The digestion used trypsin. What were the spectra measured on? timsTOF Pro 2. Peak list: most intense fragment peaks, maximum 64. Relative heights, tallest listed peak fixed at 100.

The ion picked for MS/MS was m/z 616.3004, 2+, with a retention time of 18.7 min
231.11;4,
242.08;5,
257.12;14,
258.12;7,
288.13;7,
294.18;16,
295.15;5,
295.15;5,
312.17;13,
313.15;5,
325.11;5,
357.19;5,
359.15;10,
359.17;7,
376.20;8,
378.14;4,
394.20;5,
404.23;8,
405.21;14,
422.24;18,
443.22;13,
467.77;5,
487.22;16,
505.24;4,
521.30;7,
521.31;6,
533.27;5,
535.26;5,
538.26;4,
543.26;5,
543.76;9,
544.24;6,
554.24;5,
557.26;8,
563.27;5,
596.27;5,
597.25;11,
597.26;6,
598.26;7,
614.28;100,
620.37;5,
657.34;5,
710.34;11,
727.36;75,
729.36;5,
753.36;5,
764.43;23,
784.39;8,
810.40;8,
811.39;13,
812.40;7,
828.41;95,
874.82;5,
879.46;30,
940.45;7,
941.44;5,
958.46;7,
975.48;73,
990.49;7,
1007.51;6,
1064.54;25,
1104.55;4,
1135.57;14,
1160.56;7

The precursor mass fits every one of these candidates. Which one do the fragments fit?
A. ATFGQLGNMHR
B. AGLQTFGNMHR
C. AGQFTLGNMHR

C.

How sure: 99%
Peaks accounted for: y2 312.17, y3 443.22, y4 557.26, y5 614.28, y6 727.36, y7 828.41, y8 975.48, y10 1160.56, b3 257.12, b5 505.24, y2-NH3 295.15, y5-NH3 597.26, y6-NH3 710.34, y7-H2O 810.40, y7-NH3 811.39, y8-NH3 958.46, y9-H2O^2 543.26, y9-NH3^2 543.76, b5-H2O 487.22, b7-H2O 657.34